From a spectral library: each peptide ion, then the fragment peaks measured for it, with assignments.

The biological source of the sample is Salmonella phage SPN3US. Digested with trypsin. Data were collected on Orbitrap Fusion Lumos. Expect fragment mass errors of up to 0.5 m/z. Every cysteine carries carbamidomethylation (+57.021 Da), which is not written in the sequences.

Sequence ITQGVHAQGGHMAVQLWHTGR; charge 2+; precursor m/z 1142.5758
110.2: 999 (H immonium), 175.1: 397 (y1), 209.2: 241, 232.1: 396 (y2), 258.4: 300, 287.1: 302, 322.2: 673, 333.3: 502 (y3),
400.2: 496 (b4), 470.3: 859 (y4), 471.2: 444, 499.4: 282 (b5), 552.3: 595, 553.3: 268, 579.2: 343, 608.4: 512 (a6),
636.3: 665 (b6), 637.4: 275 (b6 M+1), 656.5: 989 (y5), 657.4: 299 (y5 M+1), 689.4: 327 (b7-H2O), 707.6: 412, 736.5: 241, 769.5: 467 (y6),
835.5: 355 (b8), 836.5: 237 (b8 M+1), 855.6: 290, 884.9: 262, 885.9: 331, 893.7: 913 (y16 2+), 897.6: 485 (y7), 948.6: 277,
971.9: 389, 996.6: 440 (y8), 1005.3: 273, 1067.7: 250 (y9), 1078.5: 452, 1086.4: 404 (y20 2+ or b11), 1125.6: 359, 1134.2: 460
Match confidence: almost certain